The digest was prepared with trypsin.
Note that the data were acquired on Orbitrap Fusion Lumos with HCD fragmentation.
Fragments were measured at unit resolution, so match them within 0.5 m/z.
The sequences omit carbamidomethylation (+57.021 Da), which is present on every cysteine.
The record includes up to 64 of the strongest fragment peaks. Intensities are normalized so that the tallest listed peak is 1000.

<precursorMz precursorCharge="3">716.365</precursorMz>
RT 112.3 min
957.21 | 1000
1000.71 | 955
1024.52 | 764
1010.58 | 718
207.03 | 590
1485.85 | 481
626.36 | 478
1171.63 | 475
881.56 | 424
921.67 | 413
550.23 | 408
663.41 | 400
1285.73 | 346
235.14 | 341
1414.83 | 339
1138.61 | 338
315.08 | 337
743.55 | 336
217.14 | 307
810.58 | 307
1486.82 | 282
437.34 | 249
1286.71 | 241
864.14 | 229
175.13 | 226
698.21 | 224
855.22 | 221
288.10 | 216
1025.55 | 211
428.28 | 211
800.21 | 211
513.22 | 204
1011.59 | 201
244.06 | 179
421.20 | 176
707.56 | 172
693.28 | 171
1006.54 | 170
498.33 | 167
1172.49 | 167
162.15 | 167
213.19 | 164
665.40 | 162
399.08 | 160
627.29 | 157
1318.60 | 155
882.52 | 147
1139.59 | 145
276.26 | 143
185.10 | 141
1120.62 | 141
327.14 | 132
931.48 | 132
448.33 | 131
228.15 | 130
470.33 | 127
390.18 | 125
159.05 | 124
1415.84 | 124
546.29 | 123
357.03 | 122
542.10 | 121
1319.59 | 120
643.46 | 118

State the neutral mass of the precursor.
The expression (m/z − 1.00728) × 3 evaluates to 2146.073 Da.

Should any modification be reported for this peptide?
Nope.

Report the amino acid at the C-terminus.
Residue: arginine (R).

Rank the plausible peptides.
FSADQIAEFKEAFLLFDR
Confidence: 99%

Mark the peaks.
- y1 +R, 175.13
- y3 +FD, 437.34
- y4 +L, 550.23
- y5 +L, 663.41
- y6 +F, 810.58
- y7 +A, 881.56
- y8 +E, 1010.58
- y9 +K, 1138.61
- y10 +F, 1285.73
- y10++, 643.46
- y11 +E, 1414.83
- y12 +A, 1485.85
- y12++, 743.55
- y13++ +I, 800.21
- y14++ +Q, 864.14
- y15++ +D, 921.67
- y16++ +A, 957.21
- y17++ +S, 1000.71
- b2 +FS, 235.14
- b4 +AD, 421.20
- b2-H2O, 217.14
- b3-H2O, 288.10
- a2, 207.03
- y9-H2O or b10-NH3, 1120.62
- y7 13C, 882.52
- y8 13C, 1011.59
- y9 13C, 1139.59
- y10 13C, 1286.71
- y11 13C, 1415.84
- y12 13C, 1486.82

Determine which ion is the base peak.
Peak at m/z 957.21, assigned y16++: the last 16 residues (ADQIAEFKEAFLLFDR), charge 2+.

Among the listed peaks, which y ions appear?
y1, y3, y4, y5, y6, y7, y8, y9, y10, y11, y12, y13, y14, y15, y16 and y17.

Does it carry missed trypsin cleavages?
Missed cleavage count: 1; located after K10.